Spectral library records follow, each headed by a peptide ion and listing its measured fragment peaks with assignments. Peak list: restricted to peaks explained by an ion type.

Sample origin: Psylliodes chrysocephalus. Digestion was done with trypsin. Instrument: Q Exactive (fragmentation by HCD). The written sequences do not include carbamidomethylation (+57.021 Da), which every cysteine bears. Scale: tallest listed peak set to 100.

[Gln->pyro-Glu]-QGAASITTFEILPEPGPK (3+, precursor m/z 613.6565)
129.102 5 y1-H2O
173.128 6 int SI-CO
183.112 5 int SI-H2O
197.129 11 int IT-H2O
199.180 6 int IL-CO
201.123 11 int SI
212.103 5 a3
215.139 5 int IT
227.175 5 int IL
240.098 7 b3
244.165 6 y2
249.123 5 int TF
277.117 6 int FE
283.141 19 a4
311.135 15 b4
312.671 16 y6++
369.213 5 y7++
380.157 27 b5-H2O
398.167 14 b5
398.238 59 y4
479.216 8 int TTFE
493.240 19 b6-H2O
511.249 3 b6
527.285 5 y5
594.285 6 b7-H2O
624.335 100 y6
695.334 8 b8-H2O
737.421 26 y7
842.406 8 b9-H2O
850.500 15 y8
979.552 9 y9
Confidence in the match: firm, 99%

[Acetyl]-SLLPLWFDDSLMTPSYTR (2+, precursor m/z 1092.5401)
159.092 18 imm. W
175.119 9 y1
183.149 25 int LP-CO
211.144 27 int LP
225.123 70 b2-H2O
243.134 47 b2
276.166 9 y2
328.223 12 a3
356.218 54 b3
397.223 32 int PLW
439.227 5 y3
453.271 29 b4
526.260 4 y4
544.292 10 int PLWF
564.206 4 int WFDD
566.355 19 b5
606.293 5 y5-NH3
623.315 100 y5
659.318 13 int PLWFD
724.361 53 y6
752.435 14 b6
774.346 14 int PLWFDD
855.403 31 y7
899.505 4 b7
905.928 3 y15-H2O++
914.935 10 y15++
915.433 13 y15++ iso1
968.485 13 y8
1055.520 24 y9
1170.544 19 y10
1285.573 31 y11
1432.641 53 y12
1618.721 29 y13
1731.798 5 y14
1828.870 53 y15
Confidence in the match: firm, 99%

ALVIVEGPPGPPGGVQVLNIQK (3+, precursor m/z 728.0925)
155.081 15 int GP
157.133 35 a2
185.129 71 b2
185.164 23 int LV-CO
200.139 13 int VQ-CO
213.160 19 int LV
214.155 21 int IQ-CO
228.134 18 int VQ
242.150 27 int IQ
252.135 13 int GPP
258.144 14 y2-NH3
275.172 22 y2
284.197 100 b3
286.140 21 int VEG
369.285 15 a4
388.257 13 y3
397.281 47 b4
496.349 16 b5
502.300 30 y4
576.841 12 y11++
615.386 28 y5
625.369 80 y12++
682.421 14 b7
714.454 24 y6
750.930 97 y15++
779.444 52 y16++
842.514 26 y7
933.545 12 b10
1055.626 12 y10
1152.674 59 y11
1249.732 26 y12
1306.749 15 y13
1403.804 23 y14
Confidence in the match: firm, 99%

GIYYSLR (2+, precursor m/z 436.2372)
86.097 100 imm. L/I
136.076 50 imm. Y
143.118 74 a2
158.092 1 y1-NH3
171.113 16 b2
175.119 6 y1
288.201 1 y2
299.138 12 int YY-CO
327.134 1 int YY
334.173 1 b3
351.183 3 y5++
375.234 19 y3
427.230 1 parent-H2O++
538.297 19 y4
701.361 17 y5
Confidence in the match: firm, 99%

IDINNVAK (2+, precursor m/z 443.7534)
72.081 22 imm. V
84.081 7 imm. K-NH3
86.097 100 imm. L/I
129.102 16 y1-H2O
130.086 4 y1-NH3
143.118 6 int VA-CO
147.113 14 y1
171.113 5 int VA
200.139 3 y2-H2O
201.124 16 a2
214.119 5 int NV
218.150 5 y2
228.134 3 int IN
229.093 3 int NN
229.118 15 b2
431.258 3 y4
545.303 7 y5
658.388 10 y6
773.415 12 y7
Confidence in the match: firm, 99%